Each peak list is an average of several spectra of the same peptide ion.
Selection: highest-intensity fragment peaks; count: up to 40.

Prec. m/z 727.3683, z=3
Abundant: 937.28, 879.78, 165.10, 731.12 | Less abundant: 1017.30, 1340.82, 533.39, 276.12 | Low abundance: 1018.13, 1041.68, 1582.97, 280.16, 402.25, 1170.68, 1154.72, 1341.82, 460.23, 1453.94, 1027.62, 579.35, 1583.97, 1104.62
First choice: FC(+57.02)DALISIREEIAEIESGK [good, 90%]
Elemental formula: C94H154N24O33S
Monoisotopic mass: 2179.0831 Da
Share of listed intensity explained: 67%
Bonds covered: 6 of 18
Peak identities: 280.16 = a2, 402.25 = y4-H2O, 533.39 = y5, 579.35 = a5, 731.12 = y13(2+), 879.78 = y16(2+), 937.28 = y17(2+), 1017.30 = y18(2+), 1104.62 = y10

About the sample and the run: Sample source (organism): Zea mays. Acquired with HCD fragmentation. Fragment tolerance: 0.5 m/z.